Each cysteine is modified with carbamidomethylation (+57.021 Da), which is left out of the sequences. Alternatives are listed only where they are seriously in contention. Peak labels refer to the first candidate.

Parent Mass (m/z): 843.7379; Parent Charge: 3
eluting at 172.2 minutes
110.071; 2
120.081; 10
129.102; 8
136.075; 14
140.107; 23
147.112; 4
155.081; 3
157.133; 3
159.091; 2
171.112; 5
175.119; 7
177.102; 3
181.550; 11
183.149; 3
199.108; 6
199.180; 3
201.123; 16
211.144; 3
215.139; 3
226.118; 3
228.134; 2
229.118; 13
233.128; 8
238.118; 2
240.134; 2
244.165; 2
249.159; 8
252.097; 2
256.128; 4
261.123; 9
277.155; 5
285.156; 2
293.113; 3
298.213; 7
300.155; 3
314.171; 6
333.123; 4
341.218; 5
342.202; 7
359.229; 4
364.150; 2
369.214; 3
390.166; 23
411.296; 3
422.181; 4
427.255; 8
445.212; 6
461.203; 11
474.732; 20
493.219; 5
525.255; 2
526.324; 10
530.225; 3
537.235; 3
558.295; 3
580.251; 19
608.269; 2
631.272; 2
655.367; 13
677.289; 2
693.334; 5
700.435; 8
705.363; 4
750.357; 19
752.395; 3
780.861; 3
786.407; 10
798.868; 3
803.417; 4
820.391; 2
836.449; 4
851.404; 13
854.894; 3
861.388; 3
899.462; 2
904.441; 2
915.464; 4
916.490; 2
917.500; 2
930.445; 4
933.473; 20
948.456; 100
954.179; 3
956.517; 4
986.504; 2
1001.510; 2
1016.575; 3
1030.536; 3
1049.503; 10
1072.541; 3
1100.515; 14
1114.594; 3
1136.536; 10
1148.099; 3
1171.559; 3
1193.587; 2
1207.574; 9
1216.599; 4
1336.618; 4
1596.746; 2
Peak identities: 120.081 -> Imm-F, 136.075 -> Imm-Y, 171.112 -> int. GI, 175.119 -> y1, 199.108 -> int. TP, 201.123 -> a2, 229.118 -> b2, 233.128 -> int. PY-CO, 238.118 -> int. PTG-H2O, 256.128 -> int. PTG, 261.123 -> int. PY, 293.113 -> int. YE, 298.213 -> int. LK(prop), 300.155 -> int. TPT, 314.171 -> int. K(prop)E, 342.202 -> b3, 364.150 -> int. YEA, 369.214 -> int. PTGI, 390.166 -> int. PYE, 411.296 -> int. ILK(prop), 422.181 -> y3, 427.255 -> int. LK(prop)E, 445.212 -> int. K(prop)EM, 461.203 -> int. PYEA, 474.732 -> y9^2+, 493.219 -> y4, 525.255 -> y10^2+, 526.324 -> b4, 537.235 -> int. FPYE, 558.295 -> int. LK(prop)EM, 580.251 -> y5, 655.367 -> b5, 693.334 -> y6, 750.357 -> y7, 786.407 -> b6, 798.868 -> y15^2+, 851.404 -> y8, 915.464 -> b7-H2O, 930.445 -> y9-H2O, 933.473 -> b7, 948.456 -> y9, 1030.536 -> b8, 1049.503 -> y10, 1136.536 -> y11, 1193.587 -> b9, 1207.574 -> y12, 1336.618 -> y13
Interpretation: DILK(prop)EMFPYEASTPTGISASCR
Estimated confidence: 0.90
Monoisotopic mass: 2528.1927 Da
Precursor mass error: -0.3 ppm
Intensity explained: 69%
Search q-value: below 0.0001
Protein match: Lamina-associated polypeptide 2, isoforms beta/gamma (TMPO, P42167)
Residues: 343-364
Measured neutral mass: 2528.192 Da

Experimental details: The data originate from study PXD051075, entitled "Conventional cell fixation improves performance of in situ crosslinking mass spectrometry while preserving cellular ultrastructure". The study's record names Escherichia coli and Homo sapiens. Sample conditions: strain: A549; material: cells; treatment: no fixation; dose: 1 mM labeling reagent; time: 30 min labeling; medium: Ham's F-12K with 10% FBS. The peptides come from proteins digested with trypsin. MS2 spectra: HCD, acquired on Orbitrap Eclipse.